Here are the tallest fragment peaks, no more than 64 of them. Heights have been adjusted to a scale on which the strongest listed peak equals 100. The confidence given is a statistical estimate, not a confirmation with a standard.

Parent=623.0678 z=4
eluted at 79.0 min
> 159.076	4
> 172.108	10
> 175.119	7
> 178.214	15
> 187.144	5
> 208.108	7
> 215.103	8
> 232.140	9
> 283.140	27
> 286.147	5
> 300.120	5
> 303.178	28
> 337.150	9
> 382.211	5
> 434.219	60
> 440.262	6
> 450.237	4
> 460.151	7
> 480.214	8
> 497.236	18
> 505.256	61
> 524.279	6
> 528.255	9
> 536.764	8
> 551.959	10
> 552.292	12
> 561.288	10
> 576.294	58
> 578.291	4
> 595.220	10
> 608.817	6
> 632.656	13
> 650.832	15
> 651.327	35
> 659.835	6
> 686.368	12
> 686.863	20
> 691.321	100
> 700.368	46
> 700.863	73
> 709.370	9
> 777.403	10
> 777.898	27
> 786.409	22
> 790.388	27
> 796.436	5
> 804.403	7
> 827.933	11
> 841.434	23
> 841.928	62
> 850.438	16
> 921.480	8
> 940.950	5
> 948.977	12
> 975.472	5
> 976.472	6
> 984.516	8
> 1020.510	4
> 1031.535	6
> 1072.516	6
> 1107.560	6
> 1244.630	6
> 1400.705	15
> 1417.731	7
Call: QPQLISRDWHGVPGQVDAAMAGR 99%
Modifications: none | Chemical formula: C107H169N35O32S | Precursor mass error: +1.1 ppm | Bond coverage: 12 of 22 | Residues the ladder does not order: Q1-G11
Annotation: y1 = 175.119; b2-H2O = 208.108; internal VD = 215.103; y2 = 232.140; internal PGQ = 283.140; y3 = 303.178; b3-NH3 = 337.150; internal VPGQ = 382.211; y4 = 434.219; b4-NH3 = 450.237; internal PGQVD = 497.236; y5 = 505.256; y11-NH3 2+ = 528.255; y11 2+ = 536.764; y6 = 576.294; b11-H2O 2+ = 650.832; b11-NH3 2+ = 651.327; b11 2+ = 659.835; y7 = 691.321; b12-H2O 2+ = 700.368; b12-NH3 2+ = 700.863; b12 2+ = 709.370; b14-H2O 2+ = 777.403; b14-NH3 2+ = 777.898; b14 2+ = 786.409; y8 = 790.388; b15-H2O 2+ = 841.434; b15-NH3 2+ = 841.928; b15 2+ = 850.438; b8-NH3 = 921.480; b17-NH3 2+ = 948.977; y10 = 975.472; y11 = 1072.516; b9-NH3 = 1107.560; b10-NH3 = 1244.630; b12-NH3 = 1400.705; b12 = 1417.731

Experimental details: Biological source: Macaca mulatta. Experimental condition: material: depleted plasma; health: cortical injury of primary motor cortex; time: 14 days after injury (before second infusion). Proteolysis: trypsin. Instrument: Orbitrap Fusion Lumos, HCD.